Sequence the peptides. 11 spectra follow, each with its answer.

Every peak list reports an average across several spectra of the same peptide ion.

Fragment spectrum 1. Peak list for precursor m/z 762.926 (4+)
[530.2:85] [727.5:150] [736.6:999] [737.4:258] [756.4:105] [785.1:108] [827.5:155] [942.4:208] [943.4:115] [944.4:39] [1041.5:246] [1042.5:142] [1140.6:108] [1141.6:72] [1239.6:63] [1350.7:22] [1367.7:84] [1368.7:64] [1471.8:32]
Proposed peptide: HTLEIIHLLTDANPIQVVVDAIINSGPR, high
Identified fragments: 530.2 y5, 727.5 b13-H2O++, 736.6 b13++, 756.4 y7, 785.1 b14++, 827.5 y8, 942.4 y9, 943.4 y9 isotope, 1041.5 y10, 1042.5 y10 isotope, 1140.6 y11, 1141.6 y11 isotope, 1239.6 y12, 1350.7 y13-NH3, 1367.7 y13, 1368.7 y13 isotope, 1471.8 b13

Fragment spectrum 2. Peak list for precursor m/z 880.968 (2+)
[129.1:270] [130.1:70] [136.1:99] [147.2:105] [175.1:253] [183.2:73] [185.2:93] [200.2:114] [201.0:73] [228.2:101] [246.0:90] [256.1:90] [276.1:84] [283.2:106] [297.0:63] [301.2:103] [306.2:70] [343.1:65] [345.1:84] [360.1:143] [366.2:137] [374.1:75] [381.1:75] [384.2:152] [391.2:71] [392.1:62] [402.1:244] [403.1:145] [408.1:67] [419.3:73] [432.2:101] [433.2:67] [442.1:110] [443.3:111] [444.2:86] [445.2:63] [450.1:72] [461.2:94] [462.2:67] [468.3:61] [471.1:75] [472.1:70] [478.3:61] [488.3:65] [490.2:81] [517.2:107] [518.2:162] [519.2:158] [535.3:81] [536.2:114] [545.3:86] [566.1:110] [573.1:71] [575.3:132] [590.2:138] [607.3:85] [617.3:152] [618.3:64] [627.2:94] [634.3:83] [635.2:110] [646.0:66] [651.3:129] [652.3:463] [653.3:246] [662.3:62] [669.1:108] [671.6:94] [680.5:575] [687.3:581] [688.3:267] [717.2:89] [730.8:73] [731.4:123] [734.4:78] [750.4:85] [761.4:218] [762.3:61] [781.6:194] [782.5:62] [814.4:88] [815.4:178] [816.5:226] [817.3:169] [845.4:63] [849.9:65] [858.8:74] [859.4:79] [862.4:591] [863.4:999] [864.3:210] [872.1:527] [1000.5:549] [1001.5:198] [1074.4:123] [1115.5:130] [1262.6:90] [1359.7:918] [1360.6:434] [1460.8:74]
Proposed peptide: KATTPFDGQKPGTSGLR, very high
Identified fragments: 175.1 y1, 183.2 b2-NH3, 200.2 b2, 283.2 b3-H2O, 301.2 b3, 345.1 y3, 384.2 b4-H2O, 402.1 b4, 408.1 y8++, 432.2 y4, 590.2 y6, 680.5 y13++, 687.3 y7, 688.3 y7 isotope, 730.8 y14++, 761.4 b7, 762.3 b7 isotope, 781.6 y15++, 815.4 y8, 872.1 precursor-H2O++, 1000.5 y10, 1001.5 y10 isotope, 1074.4 b10, 1115.5 y11, 1262.6 y12, 1359.7 y13, 1360.6 y13 isotope, 1460.8 y14

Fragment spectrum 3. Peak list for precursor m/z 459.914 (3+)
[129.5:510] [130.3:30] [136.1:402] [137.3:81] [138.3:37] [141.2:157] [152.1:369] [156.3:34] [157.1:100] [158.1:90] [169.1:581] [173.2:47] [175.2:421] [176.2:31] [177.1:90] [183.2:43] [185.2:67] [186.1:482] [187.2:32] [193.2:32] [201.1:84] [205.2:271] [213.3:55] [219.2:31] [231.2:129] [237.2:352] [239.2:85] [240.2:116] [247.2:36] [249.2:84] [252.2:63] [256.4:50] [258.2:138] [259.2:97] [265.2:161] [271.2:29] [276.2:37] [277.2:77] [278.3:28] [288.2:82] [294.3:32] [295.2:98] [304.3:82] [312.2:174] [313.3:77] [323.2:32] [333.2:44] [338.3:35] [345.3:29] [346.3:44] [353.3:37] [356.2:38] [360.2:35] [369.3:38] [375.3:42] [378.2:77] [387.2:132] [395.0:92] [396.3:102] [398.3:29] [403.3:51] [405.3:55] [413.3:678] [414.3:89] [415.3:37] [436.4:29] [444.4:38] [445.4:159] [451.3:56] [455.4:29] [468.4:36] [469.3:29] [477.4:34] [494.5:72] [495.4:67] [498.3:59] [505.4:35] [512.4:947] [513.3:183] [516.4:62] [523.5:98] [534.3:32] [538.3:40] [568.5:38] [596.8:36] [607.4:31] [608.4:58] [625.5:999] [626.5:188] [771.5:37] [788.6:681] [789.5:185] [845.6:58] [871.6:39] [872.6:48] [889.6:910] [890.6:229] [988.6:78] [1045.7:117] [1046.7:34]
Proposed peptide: GQFGVTYLVTHR, very high
Identified fragments: 136.1 imm Y, 169.1 b2-NH3, 175.2 y1, 186.1 b2, 294.3 y2-H2O, 295.2 y2-NH3, 312.2 y2, 333.2 b3, 395.0 y6++, 396.3 y3-NH3, 413.3 y3, 414.3 y3 isotope, 445.4 y7++, 512.4 y4, 513.3 y4 isotope, 523.5 y9++, 607.4 y5-H2O, 608.4 y5-NH3, 625.5 y5, 626.5 y5 isotope, 788.6 y6, 789.5 y6 isotope, 889.6 y7, 890.6 y7 isotope, 988.6 y8, 1045.7 y9, 1046.7 y9 isotope

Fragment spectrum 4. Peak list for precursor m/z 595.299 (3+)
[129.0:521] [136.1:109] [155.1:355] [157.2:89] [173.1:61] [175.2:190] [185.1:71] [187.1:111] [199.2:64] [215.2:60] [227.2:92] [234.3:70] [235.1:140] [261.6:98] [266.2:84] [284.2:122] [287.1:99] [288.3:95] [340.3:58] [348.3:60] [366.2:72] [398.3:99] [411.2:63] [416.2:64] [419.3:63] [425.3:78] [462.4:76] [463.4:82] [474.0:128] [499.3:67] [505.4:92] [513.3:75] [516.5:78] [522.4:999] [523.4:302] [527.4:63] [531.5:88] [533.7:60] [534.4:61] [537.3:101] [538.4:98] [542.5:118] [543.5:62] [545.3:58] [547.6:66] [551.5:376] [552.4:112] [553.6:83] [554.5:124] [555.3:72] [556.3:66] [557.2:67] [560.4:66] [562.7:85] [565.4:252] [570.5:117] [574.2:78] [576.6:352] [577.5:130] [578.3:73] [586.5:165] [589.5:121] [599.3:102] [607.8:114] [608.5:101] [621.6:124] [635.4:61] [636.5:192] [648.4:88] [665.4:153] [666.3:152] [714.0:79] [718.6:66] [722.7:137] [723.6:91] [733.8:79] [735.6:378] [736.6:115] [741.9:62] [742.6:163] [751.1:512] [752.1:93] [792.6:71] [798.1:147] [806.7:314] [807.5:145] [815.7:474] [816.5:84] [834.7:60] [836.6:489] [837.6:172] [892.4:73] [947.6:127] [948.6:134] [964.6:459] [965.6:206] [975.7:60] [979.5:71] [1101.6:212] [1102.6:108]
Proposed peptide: GPEGNDIHQTNVPHIR, very high
Identified fragments: 155.1 b2, 157.2 y1-H2O, 175.2 y1, 266.2 b3-H2O, 284.2 b3, 425.3 y3, 474.0 y8-H2O++, 522.4 y4, 523.4 y4 isotope, 551.5 y9++, 576.6 y15+++, 589.5 precursor-H2O+++, 607.8 y10++, 621.6 y5, 665.4 y11++ or b7-H2O, 718.6 y6-NH3, 722.7 y12++, 735.6 y6, 736.6 y6 isotope, 751.1 y13++, 815.7 y14++, 836.6 y7, 837.6 y7 isotope, 947.6 y8-NH3, 948.6 b9, 964.6 y8, 965.6 y8 isotope, 1101.6 y9, 1102.6 y9 isotope

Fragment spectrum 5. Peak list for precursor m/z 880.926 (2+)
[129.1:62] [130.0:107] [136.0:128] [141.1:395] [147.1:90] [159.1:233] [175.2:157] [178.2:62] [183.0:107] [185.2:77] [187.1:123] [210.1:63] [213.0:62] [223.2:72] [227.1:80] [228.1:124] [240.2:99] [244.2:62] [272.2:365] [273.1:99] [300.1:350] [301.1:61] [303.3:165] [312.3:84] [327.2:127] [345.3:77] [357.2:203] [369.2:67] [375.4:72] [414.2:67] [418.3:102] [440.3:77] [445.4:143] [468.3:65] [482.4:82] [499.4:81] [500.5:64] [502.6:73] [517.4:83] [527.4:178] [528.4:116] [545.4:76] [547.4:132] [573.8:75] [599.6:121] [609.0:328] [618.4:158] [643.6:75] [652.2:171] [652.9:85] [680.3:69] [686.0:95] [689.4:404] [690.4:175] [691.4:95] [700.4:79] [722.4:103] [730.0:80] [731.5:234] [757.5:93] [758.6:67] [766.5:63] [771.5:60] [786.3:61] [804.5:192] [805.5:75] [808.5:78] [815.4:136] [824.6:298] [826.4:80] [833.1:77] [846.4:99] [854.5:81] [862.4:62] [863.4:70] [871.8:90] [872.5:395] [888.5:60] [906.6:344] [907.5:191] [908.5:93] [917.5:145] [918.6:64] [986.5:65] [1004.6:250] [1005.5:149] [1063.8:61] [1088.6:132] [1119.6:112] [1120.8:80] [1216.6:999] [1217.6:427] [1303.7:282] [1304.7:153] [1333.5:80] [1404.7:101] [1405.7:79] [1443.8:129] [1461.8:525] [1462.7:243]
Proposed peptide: IWGTSPDSIDAAEDRK, very high
Identified fragments: 129.1 y1-H2O, 147.1 y1, 159.1 imm W, 272.2 a2, 300.1 b2, 303.3 y2, 357.2 b3, 418.3 y3, 440.3 b4-H2O, 517.4 a5, 527.4 b5-H2O, 545.4 b5, 547.4 y4, 609.0 y11++, 618.4 y5, 689.4 y6, 690.4 y6 isotope, 731.5 y14++, 757.5 b7, 804.5 y7, 805.5 y7 isotope, 824.6 y15++, 826.4 b8-H2O, 871.8 precursor-H2O++, 917.5 y8, 918.6 y8 isotope, 986.5 y9-H2O, 1004.6 y9, 1005.5 y9 isotope, 1119.6 y10, 1120.8 y10 isotope, 1216.6 y11, 1217.6 y11 isotope, 1303.7 y12, 1304.7 y12 isotope, 1404.7 y13, 1405.7 y13 isotope, 1443.8 y14-H2O, 1461.8 y14, 1462.7 y14 isotope

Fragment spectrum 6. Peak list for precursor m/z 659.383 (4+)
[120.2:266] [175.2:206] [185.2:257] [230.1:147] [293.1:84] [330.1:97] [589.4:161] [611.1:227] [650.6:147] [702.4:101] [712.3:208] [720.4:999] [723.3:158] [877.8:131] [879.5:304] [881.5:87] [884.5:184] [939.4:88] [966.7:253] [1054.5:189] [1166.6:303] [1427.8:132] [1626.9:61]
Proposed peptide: KTVFIIGATN[Deamidated]RPDIIDPALLRPGR, high
Identified fragments: 120.2 imm F, 175.2 y1, 230.1 b2, 589.4 b5, 611.1 y11++, 650.6 b12++, 702.4 b6, 720.4 y20+++, 879.5 y8

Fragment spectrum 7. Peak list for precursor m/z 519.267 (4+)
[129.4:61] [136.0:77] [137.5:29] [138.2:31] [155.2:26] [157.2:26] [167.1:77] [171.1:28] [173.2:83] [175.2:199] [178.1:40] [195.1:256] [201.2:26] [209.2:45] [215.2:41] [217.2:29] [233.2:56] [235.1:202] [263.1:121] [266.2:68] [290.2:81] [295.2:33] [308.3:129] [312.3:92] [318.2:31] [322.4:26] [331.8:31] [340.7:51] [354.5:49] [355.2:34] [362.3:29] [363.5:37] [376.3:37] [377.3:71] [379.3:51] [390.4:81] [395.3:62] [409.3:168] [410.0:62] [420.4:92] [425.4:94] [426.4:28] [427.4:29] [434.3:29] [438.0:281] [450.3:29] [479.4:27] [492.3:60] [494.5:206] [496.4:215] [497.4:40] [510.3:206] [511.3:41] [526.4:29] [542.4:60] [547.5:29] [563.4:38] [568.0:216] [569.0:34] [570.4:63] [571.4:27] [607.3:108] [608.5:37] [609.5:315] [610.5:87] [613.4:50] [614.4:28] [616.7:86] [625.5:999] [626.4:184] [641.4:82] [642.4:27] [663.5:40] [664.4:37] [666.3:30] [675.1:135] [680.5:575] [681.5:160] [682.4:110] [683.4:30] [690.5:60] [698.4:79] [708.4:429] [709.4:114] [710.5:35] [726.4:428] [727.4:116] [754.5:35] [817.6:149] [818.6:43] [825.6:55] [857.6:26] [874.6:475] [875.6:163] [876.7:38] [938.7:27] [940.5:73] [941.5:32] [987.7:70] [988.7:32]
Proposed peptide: HGLSDDTVDFIGHALALHR, very high
Identified fragments: 167.1 a2, 175.2 y1, 195.1 b2, 290.2 b3-H2O, 295.2 y2-NH3, 308.3 b3, 312.3 y2, 377.3 b4-H2O, 395.3 b4, 409.3 y7++, 425.4 y3, 426.4 y3 isotope, 438.0 y8++, 479.4 y4-NH3, 492.3 b5-H2O, 494.5 y9++, 496.4 y4, 497.4 y4 isotope, 510.3 b5, 511.3 b5 isotope, 568.0 y10++, 607.3 b6-H2O, 608.5 b6-H2O isotope, 609.5 y5, 610.5 y5 isotope, 625.5 y11++, 663.5 y6-NH3, 675.1 y12++, 680.5 y6, 681.5 y6 isotope, 708.4 b7-H2O, 709.4 b7-H2O isotope, 726.4 b7, 727.4 b7 isotope, 817.6 y7, 818.6 y7 isotope, 857.6 y8-NH3, 874.6 y8, 875.6 y8 isotope, 940.5 b9, 941.5 b9 isotope, 987.7 y9, 988.7 y9 isotope

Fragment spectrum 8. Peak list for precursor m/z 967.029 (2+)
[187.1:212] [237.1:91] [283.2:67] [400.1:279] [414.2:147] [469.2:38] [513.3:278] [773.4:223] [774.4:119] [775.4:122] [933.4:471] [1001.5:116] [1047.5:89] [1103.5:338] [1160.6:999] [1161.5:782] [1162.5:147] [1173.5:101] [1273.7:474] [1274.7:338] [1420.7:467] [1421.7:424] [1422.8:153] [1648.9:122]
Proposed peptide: GKVDIFIGGIGTGGTISGAGR, high
Identified fragments: 400.1 b4, 513.3 b5, 773.4 b7, 774.4 b7 isotope, 775.4 y9, 933.4 y11, 1103.5 y13, 1160.6 y14, 1161.5 y14 isotope, 1273.7 y15, 1274.7 y15 isotope, 1420.7 y16, 1421.7 y16 isotope, 1648.9 y18

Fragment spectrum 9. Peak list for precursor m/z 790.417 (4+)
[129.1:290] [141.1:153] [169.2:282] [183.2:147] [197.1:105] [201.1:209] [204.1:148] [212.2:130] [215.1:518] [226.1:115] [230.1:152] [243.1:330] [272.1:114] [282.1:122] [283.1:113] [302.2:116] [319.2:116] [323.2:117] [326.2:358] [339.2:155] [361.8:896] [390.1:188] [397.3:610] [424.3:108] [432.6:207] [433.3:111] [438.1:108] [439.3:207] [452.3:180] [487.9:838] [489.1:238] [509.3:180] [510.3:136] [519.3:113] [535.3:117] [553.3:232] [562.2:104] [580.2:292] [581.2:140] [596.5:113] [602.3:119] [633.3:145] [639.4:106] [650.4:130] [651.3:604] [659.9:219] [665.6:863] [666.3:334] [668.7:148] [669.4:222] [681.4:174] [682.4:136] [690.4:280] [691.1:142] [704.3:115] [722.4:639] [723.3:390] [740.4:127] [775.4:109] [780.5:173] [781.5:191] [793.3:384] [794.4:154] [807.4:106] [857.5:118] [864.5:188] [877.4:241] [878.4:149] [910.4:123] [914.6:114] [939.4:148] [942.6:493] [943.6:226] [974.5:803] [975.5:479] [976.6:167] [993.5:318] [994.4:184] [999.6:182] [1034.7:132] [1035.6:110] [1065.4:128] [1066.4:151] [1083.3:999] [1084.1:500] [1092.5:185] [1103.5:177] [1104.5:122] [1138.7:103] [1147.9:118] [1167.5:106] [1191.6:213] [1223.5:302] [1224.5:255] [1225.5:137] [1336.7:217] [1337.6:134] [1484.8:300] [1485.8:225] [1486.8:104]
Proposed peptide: GHTAAAAAAAAEPALGLTKPN[Deamidated]AVEPPQVTFSAK, high; GHTAAAAAAAAEPALGLTKPNAVEPPQ[Deamidated]VTFSAK, very low
Identified fragments, taking the likeliest candidate: 129.1 y1-H2O, 201.1 y2-NH3, 326.2 b8++, 339.2 a4, 361.8 b9++, 397.3 b10++, 439.3 y8++, 452.3 y4, 487.9 y9++, 509.3 b6, 535.3 y5-H2O, 553.3 y5, 562.2 b7-H2O, 580.2 b7, 633.3 b8-H2O, 651.3 b8, 666.3 b16++, 704.3 b9-H2O, 722.4 b9, 723.3 b9 isotope, 780.5 y7, 793.3 b10, 794.4 b10 isotope, 864.5 b11, 877.4 y8, 878.4 y8 isotope, 914.6 y17++, 974.5 y9, 975.5 y9 isotope, 993.5 b12, 994.4 b12 isotope, 999.6 y19++, 1083.3 y21++, 1103.5 y10, 1104.5 y10 isotope

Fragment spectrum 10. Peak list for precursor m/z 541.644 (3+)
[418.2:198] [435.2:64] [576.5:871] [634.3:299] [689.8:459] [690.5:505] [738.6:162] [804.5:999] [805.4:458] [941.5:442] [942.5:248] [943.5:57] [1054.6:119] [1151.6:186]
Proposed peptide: FPVGAPLHGIQAFLR, very high
Identified fragments: 418.2 y3-NH3, 435.2 y3, 576.5 y10++, 634.3 y5, 689.8 y13++, 738.6 y14++, 804.5 y7, 805.4 y7 isotope, 941.5 y8, 942.5 y8 isotope, 1054.6 y9, 1151.6 y10

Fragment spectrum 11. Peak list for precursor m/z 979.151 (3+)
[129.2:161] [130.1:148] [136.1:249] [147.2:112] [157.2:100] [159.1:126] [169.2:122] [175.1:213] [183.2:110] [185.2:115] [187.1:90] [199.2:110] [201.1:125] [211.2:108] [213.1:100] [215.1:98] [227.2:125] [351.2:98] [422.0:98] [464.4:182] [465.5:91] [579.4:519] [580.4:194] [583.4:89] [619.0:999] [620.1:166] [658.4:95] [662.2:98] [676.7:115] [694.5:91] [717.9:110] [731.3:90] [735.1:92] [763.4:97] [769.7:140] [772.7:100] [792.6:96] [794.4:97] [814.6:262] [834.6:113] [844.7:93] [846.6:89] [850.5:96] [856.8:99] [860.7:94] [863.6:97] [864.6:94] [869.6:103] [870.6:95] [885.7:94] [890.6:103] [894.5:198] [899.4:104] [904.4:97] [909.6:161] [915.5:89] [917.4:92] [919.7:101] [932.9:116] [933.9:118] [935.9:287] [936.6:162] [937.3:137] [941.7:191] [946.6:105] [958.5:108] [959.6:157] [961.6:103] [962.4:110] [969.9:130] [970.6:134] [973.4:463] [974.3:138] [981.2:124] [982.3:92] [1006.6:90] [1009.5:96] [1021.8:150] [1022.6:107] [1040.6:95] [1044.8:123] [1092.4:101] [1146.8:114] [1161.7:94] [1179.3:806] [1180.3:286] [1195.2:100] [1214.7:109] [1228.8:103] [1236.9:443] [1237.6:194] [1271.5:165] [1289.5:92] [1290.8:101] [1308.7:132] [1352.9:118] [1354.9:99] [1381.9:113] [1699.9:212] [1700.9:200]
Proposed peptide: IPPRPPGFAFVEFEDARDAEDAIYGR, very high
Identified fragments: 136.1 imm Y, 157.2 y1-H2O, 175.1 y1, 183.2 a2, 211.2 b2, 464.4 b4, 579.4 y5, 580.4 y5 isotope, 583.4 y10++, 619.0 y11++, 658.4 b6, 694.5 y6, 814.6 y14++, 834.6 a8, 850.5 b15++, 894.5 y8, 973.4 precursor-H2O+++, 1009.5 y9, 1021.8 b18++, 1161.7 b11-H2O, 1179.3 b21++, 1214.7 b22++, 1236.9 y22++, 1271.5 b23++, 1352.9 b24++, 1699.9 b15, 1700.9 b15 isotope

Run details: Sample from Zea mays. Precursor fragmentation: HCD. Low-resolution MS/MS; allow 0.5 m/z on fragment masses.